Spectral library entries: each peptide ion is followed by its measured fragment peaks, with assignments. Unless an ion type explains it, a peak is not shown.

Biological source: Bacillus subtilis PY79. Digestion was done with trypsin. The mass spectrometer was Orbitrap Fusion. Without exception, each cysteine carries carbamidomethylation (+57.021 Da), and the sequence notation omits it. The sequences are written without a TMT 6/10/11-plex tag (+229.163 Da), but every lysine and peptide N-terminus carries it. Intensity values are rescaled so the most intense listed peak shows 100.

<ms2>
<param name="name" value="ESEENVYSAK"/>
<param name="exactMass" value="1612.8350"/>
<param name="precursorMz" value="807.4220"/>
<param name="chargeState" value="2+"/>
<m_z>136.076 230.171 331.219 359.214 376.277 418.251 446.247 447.314 460.169 534.347 547.295 575.289 676.338 697.410 704.332 790.384 796.480 798.914 800.369 818.376 889.451 910.523 917.445 1039.561 1052.510 1080.507 1149.534 1167.542 1220.569 1238.583 1255.640</m_z>
<rel_int>7 100 17 29 46 5 10 18 4 25 13 17 9 30 27 16 10 8 4 66 22 7 40 6 4 26 5 11 5 4 9</rel_int>
<ion>"Imm-Y" "cleaved tag" "a1+" "b1+" "y1+" "a2+" "b2+" "y2+" "int SEEN" "y3+" "a3+" "b3+" "a4+" "y4+" "b4+" "a5+" "y5+" "precursor-NH3++" "b5-H2O+" "b5+" "a6+" "y6+" "b6+" "y7+" "a7+" "b7+" "b8-H2O+" "b8+" "b9-H2O+" "b9+" "y9+"</ion>
</ms2>
Confidence in the match: high